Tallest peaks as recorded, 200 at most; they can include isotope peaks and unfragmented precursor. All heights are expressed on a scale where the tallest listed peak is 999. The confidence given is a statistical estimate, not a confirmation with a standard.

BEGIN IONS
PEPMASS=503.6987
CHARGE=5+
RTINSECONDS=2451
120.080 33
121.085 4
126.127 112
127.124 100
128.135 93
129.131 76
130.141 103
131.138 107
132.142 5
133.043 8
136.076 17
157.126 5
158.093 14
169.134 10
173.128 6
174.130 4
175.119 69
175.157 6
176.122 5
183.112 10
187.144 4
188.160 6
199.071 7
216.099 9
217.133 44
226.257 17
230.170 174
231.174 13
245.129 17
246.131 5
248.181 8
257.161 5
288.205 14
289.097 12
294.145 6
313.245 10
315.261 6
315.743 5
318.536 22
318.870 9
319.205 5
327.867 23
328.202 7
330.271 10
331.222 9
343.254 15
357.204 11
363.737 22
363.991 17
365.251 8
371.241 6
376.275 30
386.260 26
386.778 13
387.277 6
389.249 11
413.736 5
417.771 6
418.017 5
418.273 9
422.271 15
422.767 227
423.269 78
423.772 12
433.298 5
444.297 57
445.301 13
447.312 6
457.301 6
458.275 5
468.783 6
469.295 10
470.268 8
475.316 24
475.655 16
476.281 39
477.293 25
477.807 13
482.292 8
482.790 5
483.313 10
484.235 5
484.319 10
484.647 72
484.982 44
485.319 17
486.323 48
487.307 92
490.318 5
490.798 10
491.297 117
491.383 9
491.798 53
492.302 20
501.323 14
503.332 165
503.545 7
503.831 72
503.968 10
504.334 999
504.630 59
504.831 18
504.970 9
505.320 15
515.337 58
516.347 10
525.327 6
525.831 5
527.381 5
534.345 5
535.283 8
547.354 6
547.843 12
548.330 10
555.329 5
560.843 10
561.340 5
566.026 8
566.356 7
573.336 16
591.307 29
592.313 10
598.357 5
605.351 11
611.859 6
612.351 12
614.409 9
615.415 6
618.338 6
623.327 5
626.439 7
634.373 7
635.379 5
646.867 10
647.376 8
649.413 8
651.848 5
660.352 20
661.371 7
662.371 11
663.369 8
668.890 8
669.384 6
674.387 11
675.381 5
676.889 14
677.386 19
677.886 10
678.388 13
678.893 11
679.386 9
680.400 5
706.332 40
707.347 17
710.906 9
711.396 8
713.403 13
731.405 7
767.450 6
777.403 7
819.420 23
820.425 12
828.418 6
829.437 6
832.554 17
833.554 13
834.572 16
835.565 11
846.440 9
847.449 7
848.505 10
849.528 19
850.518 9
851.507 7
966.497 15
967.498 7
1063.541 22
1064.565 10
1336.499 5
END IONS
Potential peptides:
- (tmt)-K(tmt)AADHLK(tmt)PFLDDSTLR - 99%
Mods: a TMT 6/10/11-plex tag on the N-terminus, a TMT 6/10/11-plex tag on K1 and a TMT 6/10/11-plex tag on K7
Chemical formula: C105[13C]12H191N26[15N]3O31
Monoisotopic mass: 2513.4574 Da
Backbone bonds with an ion: 13 of 15
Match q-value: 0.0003
Species: Homo sapiens
Order taken from the database: K1-A3
Annotation:
  120.080 imm F
  121.085 imm F isotope
  126.127 reporter
  127.124 reporter
  128.135 reporter
  129.131 reporter
  130.141 reporter
  131.138 reporter
  132.142 reporter isotope
  158.093 y1-NH3
  175.119 y1
  176.122 y1 isotope
  230.170 whole tag
  231.174 whole tag isotope
  288.205 y2
  327.867 b5 3+
  328.202 b5 3+ isotope
  365.251 b3 2+
  371.241 y3-H2O
  389.249 y3
  422.767 b4 2+
  423.269 b4 2+ isotope
  423.772 b4 2+ 2nd isotope
  458.275 y4-H2O
  476.281 y4
  482.292 b5-H2O 2+
  482.790 b5-H2O 2+ isotope
  484.647 b7 3+
  484.982 b7 3+ isotope
  485.319 b7 3+ 2nd isotope
  491.297 b5 2+
  491.798 b5 2+ isotope
  492.302 b5 2+ 2nd isotope
  547.843 b6 2+
  566.026 b9 3+
  566.356 b9 3+ isotope
  591.307 y5
  592.313 y5 isotope
  680.400 b12 3+
  706.332 y6
  710.906 y10 2+
  767.450 y11 2+
  819.420 y7
  820.425 y7 isotope
  966.497 y8
  967.498 y8 isotope
  1063.541 y9

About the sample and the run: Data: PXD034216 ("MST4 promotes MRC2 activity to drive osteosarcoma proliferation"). The analysed material came from Homo sapiens. The sample: strain: SaOS-2; material: osteosarcoma cells; tmt mix: MST4 overexpression and empty vector control, three replicates each. Peptides were generated by digestion with trypsin. Instrument: Orbitrap Fusion (fragmentation by HCD).